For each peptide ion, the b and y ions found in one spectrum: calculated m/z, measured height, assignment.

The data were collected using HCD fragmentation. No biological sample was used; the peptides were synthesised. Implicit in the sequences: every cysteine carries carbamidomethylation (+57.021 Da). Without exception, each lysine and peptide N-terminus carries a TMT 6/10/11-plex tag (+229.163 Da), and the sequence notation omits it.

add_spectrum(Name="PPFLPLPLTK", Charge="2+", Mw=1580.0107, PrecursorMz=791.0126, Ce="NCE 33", peakList=[
    (327.223,70,"b(1)"),
    (376.276,260,"y(1)"),
    (424.276,20,"b(2)"),
    (477.323,200,"y(2)"),
    (571.344,300,"b(3)"),
    (590.407,30,"y(3)"),
    (684.428,999,"b(4)"),
    (687.460,739,"y(4)"),
    (781.481,40,"b(5)"),
    (800.544,50,"y(5)"),
    (894.565,290,"b(6)"),
    (897.597,959,"y(6)"),
    (1010.681,100,"y(7)"),
    (1104.702,50,"b(8)"),
    (1157.750,30,"y(8)"),
    (1205.750,40,"b(9)"),
    (1254.802,180,"y(9)")
])

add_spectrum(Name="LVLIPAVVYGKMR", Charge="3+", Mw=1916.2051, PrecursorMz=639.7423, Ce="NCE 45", peakList=[
    (175.119,589,"y(1)"),
    (343.254,659,"b(1)"),
    (442.323,80,"b(2)"),
    (491.789,40,"y(6)²⁺"),
    (555.407,999,"b(3)"),
    (625.368,170,"y(9)²⁺"),
    (668.491,819,"b(4)"),
    (681.910,50,"y(10)²⁺"),
    (720.439,130,"y(4)"),
    (836.581,120,"b(6)"),
    (883.502,200,"y(5)"),
    (982.571,140,"y(6)"),
    (1081.639,60,"y(7)"),
    (1249.729,270,"y(9)"),
    (1362.813,60,"y(10)")
])

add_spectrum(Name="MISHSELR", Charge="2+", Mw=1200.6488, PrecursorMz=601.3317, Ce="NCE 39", peakList=[
    (175.119,659,"y(1)"),
    (288.203,999,"y(2)"),
    (349.696,240,"b(4)²⁺"),
    (361.211,400,"b(1)"),
    (393.212,300,"b(5)²⁺"),
    (457.734,380,"b(6)²⁺"),
    (474.295,350,"b(2)"),
    (504.278,70,"y(4)"),
    (514.276,120,"b(7)²⁺"),
    (561.327,430,"b(3)"),
    (641.337,80,"y(5)"),
    (698.386,170,"b(4)"),
    (728.369,260,"y(6)"),
    (785.418,180,"b(5)"),
    (841.453,290,"y(7)"),
    (914.460,340,"b(6)")
])

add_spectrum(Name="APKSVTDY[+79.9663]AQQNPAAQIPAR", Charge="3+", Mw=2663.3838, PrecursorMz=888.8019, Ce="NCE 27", peakList=[
    (175.119,140,"y(1)"),
    (301.207,529,"b(1)"),
    (343.209,999,"y(3)"),
    (378.263,130,"b(3)²⁺"),
    (421.779,60,"b(4)²⁺"),
    (456.293,220,"y(4)"),
    (469.264,30,"y(9)²⁺"),
    (471.313,430,"b(5)²⁺"),
    (521.837,190,"b(6)²⁺"),
    (579.350,919,"b(7)²⁺"),
    (584.352,160,"y(5)"),
    (655.389,140,"y(6)"),
    (700.865,150,"b(8)²⁺"),
    (726.426,50,"y(7)"),
    (736.384,230,"b(9)²⁺"),
    (800.413,360,"b(10)²⁺"),
    (823.478,829,"y(8)"),
    (864.442,500,"b(11)²⁺"),
    (921.464,829,"b(12)²⁺"),
    (937.521,330,"y(9)"),
    (941.618,70,"b(5)"),
    (1005.509,90,"b(14)²⁺"),
    (1041.027,50,"b(15)²⁺"),
    (1065.580,150,"y(10)"),
    (1105.056,90,"b(16)²⁺"),
    (1161.598,90,"b(17)²⁺"),
    (1182.599,90,"y(19)²⁺"),
    (1193.639,90,"y(11)"),
    (1507.705,90,"y(13)")
])

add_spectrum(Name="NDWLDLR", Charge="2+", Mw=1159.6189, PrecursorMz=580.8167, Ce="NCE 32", peakList=[
    (175.119,100,"y(1)"),
    (288.203,999,"y(2)"),
    (344.213,30,"b(1)"),
    (459.240,180,"b(2)"),
    (516.314,20,"y(4)"),
    (645.319,60,"b(3)"),
    (702.393,90,"y(5)"),
    (758.403,50,"b(4)"),
    (817.420,10,"y(6)"),
    (873.430,739,"b(5)"),
    (986.514,20,"b(6)")
])

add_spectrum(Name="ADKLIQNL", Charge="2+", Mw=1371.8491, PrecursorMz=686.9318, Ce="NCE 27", peakList=[
    (132.102,10,"y(1)"),
    (246.145,60,"y(2)"),
    (301.207,100,"b(1)"),
    (374.203,110,"y(3)"),
    (416.234,430,"b(2)"),
    (443.792,170,"b(4)²⁺"),
    (487.287,10,"y(4)"),
    (500.334,569,"b(5)²⁺"),
    (564.363,999,"b(6)²⁺"),
    (621.385,809,"b(7)²⁺"),
    (773.492,20,"b(3)"),
    (886.576,40,"b(4)"),
    (957.629,160,"y(6)"),
    (999.660,100,"b(5)"),
    (1072.656,40,"y(7)"),
    (1127.719,30,"b(6)")
])

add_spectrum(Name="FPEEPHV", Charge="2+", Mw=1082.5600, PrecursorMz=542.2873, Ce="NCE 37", peakList=[
    (255.145,370,"y(2)"),
    (352.198,340,"y(3)"),
    (377.239,519,"b(1)"),
    (474.291,20,"b(2)"),
    (481.241,10,"y(4)"),
    (483.748,90,"b(6)²⁺"),
    (603.334,410,"b(3)"),
    (707.336,50,"y(6)"),
    (732.377,999,"b(4)"),
    (829.429,140,"b(5)")
])

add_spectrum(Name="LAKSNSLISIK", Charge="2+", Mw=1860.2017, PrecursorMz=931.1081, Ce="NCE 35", peakList=[
    (343.254,300,"b(1)"),
    (376.276,999,"y(1)"),
    (414.291,220,"b(2)"),
    (486.816,20,"b(5)²⁺"),
    (489.360,280,"y(2)"),
    (530.332,140,"b(6)²⁺"),
    (576.392,719,"y(3)"),
    (586.874,220,"b(7)²⁺"),
    (643.416,180,"b(8)²⁺"),
    (686.932,230,"b(9)²⁺"),
    (689.476,210,"y(4)"),
    (724.466,120,"y(9)²⁺"),
    (759.985,240,"y(10)²⁺"),
    (771.549,290,"b(3)"),
    (802.560,80,"y(5)"),
    (858.581,90,"b(4)"),
    (889.592,100,"y(6)"),
    (972.624,120,"b(5)"),
    (1003.635,80,"y(7)"),
    (1059.656,140,"b(6)"),
    (1090.667,150,"y(8)"),
    (1172.740,250,"b(7)"),
    (1285.824,190,"b(8)"),
    (1372.856,120,"b(9)"),
    (1447.925,30,"y(9)"),
    (1485.940,50,"b(10)"),
    (1518.962,30,"y(10)")
])

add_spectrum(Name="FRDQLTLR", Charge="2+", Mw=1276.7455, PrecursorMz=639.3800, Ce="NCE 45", peakList=[
    (175.119,999,"y(1)"),
    (288.203,80,"y(2)"),
    (377.239,110,"b(1)"),
    (388.716,70,"b(4)²⁺"),
    (533.340,50,"b(2)"),
    (630.393,250,"y(5)"),
    (648.367,230,"b(3)"),
    (745.420,80,"y(6)")
])

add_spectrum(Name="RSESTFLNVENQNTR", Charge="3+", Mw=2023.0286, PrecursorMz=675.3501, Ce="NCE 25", peakList=[
    (175.119,70,"y(1)"),
    (193.639,10,"b(1)²⁺"),
    (237.155,10,"b(2)²⁺"),
    (276.167,30,"y(2)"),
    (301.677,100,"b(3)²⁺"),
    (316.659,10,"y(5)²⁺"),
    (345.193,30,"b(4)²⁺"),
    (381.180,20,"y(6)²⁺"),
    (390.210,60,"y(3)"),
    (395.716,80,"b(5)²⁺"),
    (430.715,50,"y(7)²⁺"),
    (469.251,370,"b(6)²⁺"),
    (487.736,50,"y(8)²⁺"),
    (518.268,80,"y(4)"),
    (525.793,719,"b(7)²⁺"),
    (544.278,30,"y(9)²⁺"),
    (582.814,999,"b(8)²⁺"),
    (632.348,709,"b(9)²⁺"),
    (696.870,470,"b(10)²⁺"),
    (753.891,110,"b(11)²⁺"),
    (761.354,649,"y(6)"),
    (790.426,30,"b(5)"),
    (817.920,80,"b(12)²⁺"),
    (860.422,250,"y(7)"),
    (874.942,60,"b(13)²⁺"),
    (925.466,50,"b(14)²⁺"),
    (937.494,120,"b(6)"),
    (974.465,380,"y(8)"),
    (1050.578,80,"b(7)"),
    (1087.549,80,"y(9)"),
    (1164.621,70,"b(8)"),
    (1234.617,20,"y(10)"),
    (1263.689,10,"b(9)"),
    (1422.697,20,"y(12)")
])

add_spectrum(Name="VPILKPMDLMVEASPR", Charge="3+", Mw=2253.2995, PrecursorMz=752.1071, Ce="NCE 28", peakList=[
    (175.119,20,"y(1)"),
    (272.172,30,"y(2)"),
    (329.239,879,"b(1)"),
    (359.204,10,"y(3)"),
    (430.241,180,"y(4)"),
    (505.362,350,"b(5)²⁺"),
    (539.375,20,"b(3)"),
    (559.283,20,"y(5)"),
    (619.409,40,"b(7)²⁺"),
    (623.302,10,"y(11)²⁺"),
    (652.460,20,"b(4)"),
    (658.352,20,"y(6)"),
    (676.922,450,"b(8)²⁺"),
    (733.464,60,"b(9)²⁺"),
    (789.392,30,"y(7)"),
    (798.985,40,"b(10)²⁺"),
    (801.931,50,"y(12)²⁺"),
    (848.519,30,"b(11)²⁺"),
    (858.473,40,"y(13)²⁺"),
    (902.476,180,"y(8)"),
    (913.040,160,"b(12)²⁺"),
    (948.559,40,"b(13)²⁺"),
    (963.541,999,"y(15)²⁺"),
    (992.075,50,"b(14)²⁺"),
    (1017.503,20,"y(9)"),
    (1245.597,140,"y(11)")
])